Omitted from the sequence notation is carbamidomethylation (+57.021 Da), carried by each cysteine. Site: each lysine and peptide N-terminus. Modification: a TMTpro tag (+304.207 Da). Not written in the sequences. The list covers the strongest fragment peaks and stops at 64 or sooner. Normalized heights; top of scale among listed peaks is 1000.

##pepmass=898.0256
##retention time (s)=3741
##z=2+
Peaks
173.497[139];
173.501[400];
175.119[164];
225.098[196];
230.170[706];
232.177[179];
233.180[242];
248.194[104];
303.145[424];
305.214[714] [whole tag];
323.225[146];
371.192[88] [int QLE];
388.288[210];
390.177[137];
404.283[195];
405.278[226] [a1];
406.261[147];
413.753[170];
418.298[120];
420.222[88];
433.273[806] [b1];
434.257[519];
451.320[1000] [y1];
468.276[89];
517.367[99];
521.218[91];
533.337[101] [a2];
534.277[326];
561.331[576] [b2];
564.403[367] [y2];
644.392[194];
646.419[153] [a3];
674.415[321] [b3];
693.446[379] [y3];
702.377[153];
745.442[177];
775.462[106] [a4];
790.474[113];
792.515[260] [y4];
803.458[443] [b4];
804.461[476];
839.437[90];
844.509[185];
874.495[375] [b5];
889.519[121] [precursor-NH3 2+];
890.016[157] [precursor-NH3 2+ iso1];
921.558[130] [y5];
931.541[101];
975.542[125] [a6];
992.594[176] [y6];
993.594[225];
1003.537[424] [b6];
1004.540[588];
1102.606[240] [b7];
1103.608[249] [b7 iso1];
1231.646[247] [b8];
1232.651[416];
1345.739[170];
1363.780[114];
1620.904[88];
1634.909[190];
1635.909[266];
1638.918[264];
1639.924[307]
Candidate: QQLEAEVELK
Probability correct: 0.99
PTMs: only the fixed ones
Chemical formula: C67[13C]14H137N15[15N]4O25
Calculated monoisotopic mass: 1794.0384 Da
Precursor error: -1.0 ppm
Bonds covered: 9 of 9
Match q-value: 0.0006
Observed mass: 1794.037 Da

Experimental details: Derived from Rattus norvegicus. Recorded for this sample: material: whole brain. Digest: trypsin. Instrument: Orbitrap Fusion (fragmentation by HCD).